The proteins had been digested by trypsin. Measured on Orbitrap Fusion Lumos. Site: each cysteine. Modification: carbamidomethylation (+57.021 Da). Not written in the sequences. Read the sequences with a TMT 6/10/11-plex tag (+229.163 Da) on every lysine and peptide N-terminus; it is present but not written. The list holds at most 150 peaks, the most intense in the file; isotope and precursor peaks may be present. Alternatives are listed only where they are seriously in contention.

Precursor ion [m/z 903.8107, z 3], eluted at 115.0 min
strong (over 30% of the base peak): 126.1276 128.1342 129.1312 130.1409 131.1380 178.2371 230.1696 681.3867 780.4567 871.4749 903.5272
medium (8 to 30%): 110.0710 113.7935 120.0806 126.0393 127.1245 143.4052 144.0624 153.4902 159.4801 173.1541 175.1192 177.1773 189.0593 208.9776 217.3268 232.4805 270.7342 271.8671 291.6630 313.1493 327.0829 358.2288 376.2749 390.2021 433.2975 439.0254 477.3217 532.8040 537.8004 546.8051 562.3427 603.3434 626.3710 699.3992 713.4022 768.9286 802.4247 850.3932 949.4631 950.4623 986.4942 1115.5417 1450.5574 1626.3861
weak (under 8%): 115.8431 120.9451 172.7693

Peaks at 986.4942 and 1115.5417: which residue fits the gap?
A difference of 129.0475 is observed; it matches glutamate (E), residue mass 129.0426.

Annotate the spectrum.
ion	m/z
y1+ +K	376.2749
y3+ +SY	626.3710
y4+ +S	713.4022
y6+ +GT	871.4749
y7+ +D	986.4942
y8+ +E	1115.5417
b1+ +Q	358.2288
b3++ +HS	291.6630
b4+ +V	681.3867
b5+ +V	780.4567
b8++ +PSQ	546.8051
b9++ +I	603.3434
b8-H2O++	537.8004
internal PSQ	313.1493
internal IFE	390.2021
imm(H)	110.0710
imm(F)	120.0806
cleaved tag	230.1696
reporter	126.1276
reporter	127.1245
reporter	128.1342
reporter	129.1312
reporter	130.1409
reporter	131.1380

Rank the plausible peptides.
{"QHSVVPSQIFELEDGTSSYK": "high"}